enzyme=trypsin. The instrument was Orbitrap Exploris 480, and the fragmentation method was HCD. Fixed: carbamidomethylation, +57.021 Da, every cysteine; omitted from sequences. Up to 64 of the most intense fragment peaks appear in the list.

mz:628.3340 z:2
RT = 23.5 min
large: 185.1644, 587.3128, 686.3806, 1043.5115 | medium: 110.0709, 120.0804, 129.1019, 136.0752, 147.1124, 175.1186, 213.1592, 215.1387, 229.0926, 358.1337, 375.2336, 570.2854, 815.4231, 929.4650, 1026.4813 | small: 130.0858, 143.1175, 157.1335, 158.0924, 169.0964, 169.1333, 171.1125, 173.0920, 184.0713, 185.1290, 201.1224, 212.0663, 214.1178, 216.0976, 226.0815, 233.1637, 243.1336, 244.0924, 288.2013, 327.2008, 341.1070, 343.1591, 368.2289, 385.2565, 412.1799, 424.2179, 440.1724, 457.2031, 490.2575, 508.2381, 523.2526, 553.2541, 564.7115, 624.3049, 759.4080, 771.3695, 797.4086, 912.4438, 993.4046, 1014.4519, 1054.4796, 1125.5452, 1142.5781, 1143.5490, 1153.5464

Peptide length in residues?
It contains 11 residues.

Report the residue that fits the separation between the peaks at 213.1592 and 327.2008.
It works out to 114.0416, which fits asparagine (N) (residue mass 114.0429).

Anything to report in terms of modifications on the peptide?
No modifications to list.

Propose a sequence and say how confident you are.
IVNNEVPDSLR
Assignment confidence: secure

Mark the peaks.
175.1186 (y1); 288.2013 (y2); 375.2336 (y3); 490.2575 (y4); 587.3128 (y5); 686.3806 (y6); 815.4231 (y7); 929.4650 (y8); 1043.5115 (y9); 1142.5781 (y10); 213.1592 (b2); 327.2008 (b3); 570.2854 (b5); 158.0924 (y1-17); 797.4086 (y7-18); 912.4438 (y8-17); 1026.4813 (y9-17); 1125.5452 (y10-17); 424.2179 (b4-17); 553.2541 (b5-17); 185.1644 (a2); 201.1224 (internal-SL); 214.1178 (internal-VN); 216.0976 (internal-NE-28); 226.0815 (internal-NE-18); 229.0926 (internal-NN); 244.0924 (internal-NE); 343.1591 (internal-NEV); 358.1337 (internal-NNE); 457.2031 (internal-VNNE)